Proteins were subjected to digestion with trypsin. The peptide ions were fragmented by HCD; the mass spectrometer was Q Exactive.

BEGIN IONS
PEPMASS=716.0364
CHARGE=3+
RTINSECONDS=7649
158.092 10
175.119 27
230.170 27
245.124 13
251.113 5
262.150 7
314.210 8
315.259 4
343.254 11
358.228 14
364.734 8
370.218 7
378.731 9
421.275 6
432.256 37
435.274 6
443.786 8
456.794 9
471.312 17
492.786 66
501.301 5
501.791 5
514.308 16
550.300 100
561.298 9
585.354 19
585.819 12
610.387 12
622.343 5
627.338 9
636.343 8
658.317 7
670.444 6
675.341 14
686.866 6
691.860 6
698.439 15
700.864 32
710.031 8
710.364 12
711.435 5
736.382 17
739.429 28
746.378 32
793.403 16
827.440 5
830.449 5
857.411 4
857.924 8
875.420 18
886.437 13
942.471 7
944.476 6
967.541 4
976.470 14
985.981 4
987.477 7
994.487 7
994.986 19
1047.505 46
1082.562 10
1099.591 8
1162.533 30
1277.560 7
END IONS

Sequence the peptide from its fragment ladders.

For precursor m/z 716.0364 and charge 3+: neutral mass 2145.087 Da.

From a start of water plus a proton (19.018), the y ions read from the C-terminal end:
y1 175.119: +156.101 = R
y2 262.150: +87.031 = S
y4 432.256: +170.106 = tentatively A + V, or G + L/I, order unknown
y5 561.298: +129.042 = E
y6 675.341: +114.043 = N
y7 746.378: +71.037 = A
y8 875.420: +129.042 = E
y9 976.470: +101.050 = T
y10 1047.505: +71.035 = A
y11 1162.533: +115.028 = D
y12 1277.560: +115.027 = D
Step from the last y ion to MH+: 868.53 = an open gap

Take a proton (1.007) as the start and read the b series from the N-terminus:
b1 343.254: +342.247 = L/I with the terminal +229.16
b2 471.312: +128.058 = Q
b? 1099.591: +628.279 = an open gap

Given the precursor mass, the b ion at 471.312 and the y ion at 1277.560 break bonds that are 398.23 apart: an open gap

These singly charged ions give only part of the sequence: [+229.1629]-LQ{398.23}DDATEANE{170.106}SR. L is written for L/I.

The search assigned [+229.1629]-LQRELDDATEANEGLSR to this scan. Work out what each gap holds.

The gap of 398.23 is REL, calculated 398.228.
The gap of 170.106 is GL, calculated 170.106.
Whole peptide: calculated 2145.086 Da, measured 2145.087.

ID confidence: 0.99
Assigned peaks: 175.12 (y1); 262.15 (y2); 432.26 (y4); 561.30 (y5); 675.34 (y6); 746.38 (y7); 875.42 (y8); 976.47 (y9); 1047.51 (y10); 1162.53 (y11); 1277.56 (y12); 343.25 (b1); 471.31 (b2); 314.21 (b3^2+); 378.73 (b4^2+); 435.27 (b5^2+); 492.79 (b6^2+); 1099.59 (b7); 550.30 (b7^2+); 585.82 (b8^2+); 636.34 (b9^2+); 700.86 (b10^2+); 736.38 (b11^2+); 793.40 (b12^2+); 857.92 (b13^2+); 886.44 (b14^2+); 158.09 (y1-17); 245.12 (y2-17); 658.32 (y6-17); 857.41 (y8-18); 610.39 (b3-17); 739.43 (b4-17); 370.22 (b4-17^2+); 967.54 (b6-17); 1082.56 (b7-17); 627.34 (b9-18^2+); 691.86 (b10-18^2+); 315.26 (a1); 710.03 (p-18^3+); 710.36 (p-17^3+); 230.17 (whole tag)